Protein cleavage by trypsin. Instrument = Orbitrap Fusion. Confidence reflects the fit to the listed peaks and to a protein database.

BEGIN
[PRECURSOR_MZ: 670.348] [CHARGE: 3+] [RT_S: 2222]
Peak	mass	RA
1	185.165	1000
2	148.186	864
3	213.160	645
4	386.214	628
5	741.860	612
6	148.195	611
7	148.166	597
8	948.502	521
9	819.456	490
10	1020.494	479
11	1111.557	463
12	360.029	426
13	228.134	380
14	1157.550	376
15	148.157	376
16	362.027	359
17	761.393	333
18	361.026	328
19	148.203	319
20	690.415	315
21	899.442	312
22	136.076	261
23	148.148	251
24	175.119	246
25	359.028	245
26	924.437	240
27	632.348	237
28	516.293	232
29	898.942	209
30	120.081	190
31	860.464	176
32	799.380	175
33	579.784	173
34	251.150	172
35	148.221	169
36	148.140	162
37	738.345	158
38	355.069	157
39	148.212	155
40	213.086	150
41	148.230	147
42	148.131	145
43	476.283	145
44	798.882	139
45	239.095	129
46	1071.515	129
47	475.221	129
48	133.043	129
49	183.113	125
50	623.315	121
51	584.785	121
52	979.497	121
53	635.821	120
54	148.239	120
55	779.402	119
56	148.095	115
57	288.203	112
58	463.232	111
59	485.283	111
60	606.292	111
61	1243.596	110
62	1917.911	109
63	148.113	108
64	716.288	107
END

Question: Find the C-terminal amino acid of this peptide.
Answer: Arginine (R)

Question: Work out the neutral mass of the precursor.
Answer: Neutral mass = 3 × (m/z − 1.00728) = 2008.022 Da.

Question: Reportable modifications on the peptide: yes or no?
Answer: Yes, the peptide has carbamidomethylation on C10.

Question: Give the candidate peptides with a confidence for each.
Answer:
1) IVLSNPDLHC[Carbamidomethyl]VEFVPNR 99%

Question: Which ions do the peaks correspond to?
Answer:
- 185.165: a2
- 213.160: b2
- 386.214: y3
- 741.860: y12^2
- 1020.494: y8
- 1157.550: y9
- 761.393: y6
- 899.442: y15^2 iso1
- 175.119: y1
- 632.348: y5
- 898.942: y15^2
- 120.081: immonium F
- 860.464: y7
- 799.380: y13^2 iso1
- 798.882: y13^2
- 133.043: immonium C(cam)
- 635.821: y10^2
- 463.232: internal PDLH
- 485.283: y4

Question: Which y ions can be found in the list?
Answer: y1, y3, y4, y5, y6, y7, y8, y9, y10, y12, y13 and y15.

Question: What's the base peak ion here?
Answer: The peak at m/z 185.165 is assigned to a2, which represents the first 2 residues (IV), charge 1+, minus CO.

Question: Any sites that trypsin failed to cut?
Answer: Zero missed sites.